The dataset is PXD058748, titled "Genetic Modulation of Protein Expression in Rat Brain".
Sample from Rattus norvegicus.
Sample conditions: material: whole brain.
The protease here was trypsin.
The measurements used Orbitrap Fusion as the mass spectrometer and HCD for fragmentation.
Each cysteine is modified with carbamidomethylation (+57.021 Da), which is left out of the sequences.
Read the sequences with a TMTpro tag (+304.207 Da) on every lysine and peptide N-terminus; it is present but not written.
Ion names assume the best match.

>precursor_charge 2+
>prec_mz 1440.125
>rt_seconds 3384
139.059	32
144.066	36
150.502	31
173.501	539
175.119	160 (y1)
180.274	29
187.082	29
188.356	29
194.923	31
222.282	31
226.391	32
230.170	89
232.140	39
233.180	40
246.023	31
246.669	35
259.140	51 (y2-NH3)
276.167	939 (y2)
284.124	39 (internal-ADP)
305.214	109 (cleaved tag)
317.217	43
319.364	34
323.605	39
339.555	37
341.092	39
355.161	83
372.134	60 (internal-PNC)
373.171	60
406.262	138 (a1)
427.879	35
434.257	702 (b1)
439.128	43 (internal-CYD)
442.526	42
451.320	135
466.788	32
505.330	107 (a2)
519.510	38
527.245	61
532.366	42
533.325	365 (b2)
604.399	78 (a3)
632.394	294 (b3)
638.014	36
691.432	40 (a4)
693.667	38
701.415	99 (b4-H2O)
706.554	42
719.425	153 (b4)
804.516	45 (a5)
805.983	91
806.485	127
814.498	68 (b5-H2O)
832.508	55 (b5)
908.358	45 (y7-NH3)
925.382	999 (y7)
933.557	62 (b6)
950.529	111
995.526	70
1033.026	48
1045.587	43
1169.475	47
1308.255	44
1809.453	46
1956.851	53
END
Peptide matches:
1) EVVSLTEECCAEGADPNCYDTR (90%)
Elemental formula: C110[13C]7H184N30[15N]2O46S3; Calculated mass: 2878.2380 Da; Explained intensity: 64%; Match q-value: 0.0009; Protein match: Vitamin D-binding protein (Gc, P04276); Location: 66-87; Neutral mass: 2878.235 Da